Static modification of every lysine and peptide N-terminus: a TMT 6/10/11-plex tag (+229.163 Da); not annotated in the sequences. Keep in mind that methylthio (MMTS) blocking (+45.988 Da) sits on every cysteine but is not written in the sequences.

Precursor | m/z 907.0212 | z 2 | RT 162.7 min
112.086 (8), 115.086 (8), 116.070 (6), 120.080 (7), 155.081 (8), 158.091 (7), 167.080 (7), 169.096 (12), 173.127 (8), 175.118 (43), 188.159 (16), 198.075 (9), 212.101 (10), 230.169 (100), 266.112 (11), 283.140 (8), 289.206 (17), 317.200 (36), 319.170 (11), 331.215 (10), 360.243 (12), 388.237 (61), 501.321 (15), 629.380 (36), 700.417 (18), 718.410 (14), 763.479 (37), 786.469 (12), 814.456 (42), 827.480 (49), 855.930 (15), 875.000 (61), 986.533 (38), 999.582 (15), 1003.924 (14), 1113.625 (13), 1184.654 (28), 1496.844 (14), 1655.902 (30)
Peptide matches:
1. SAIQANPALTELSLR: confident
Formula: C76[13C]4H138N21[15N]O25 | Calculated mass: 1812.0308 Da | Mass error: -1.6 ppm | Explained intensity: 60% | Cleavages seen: 8 of 14 | Source protein: Ribonuclease inhibitor (Rnh1, P29315) | Protein positions: 45-59 | Protein's organism: Rattus norvegicus | Observed mass: 1812.028 Da
Assigned peaks: 230.169 whole tag, 388.237 b2, 175.118 y1, 814.456 b6, 629.380 b4, 317.200 b1, 1184.654 y11, 700.417 b5, 289.206 a1, 501.321 b3, 999.582 y9, 718.410 y6, 1496.844 y14, 1113.625 y10, 786.469 a6, 360.243 a2, 169.096 PA internal, 212.101 NP internal, 283.140 ANP internal, 112.086 Imm-R-NH3, 158.091 y1-NH3

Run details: Species listed for the study: Mus musculus and Rattus norvegicus. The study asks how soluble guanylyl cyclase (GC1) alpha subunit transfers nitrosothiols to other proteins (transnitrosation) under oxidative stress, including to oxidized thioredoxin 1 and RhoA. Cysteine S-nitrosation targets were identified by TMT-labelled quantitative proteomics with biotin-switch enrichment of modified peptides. Cleaved with trypsin. For these measurements the instrument was Q Exactive HF.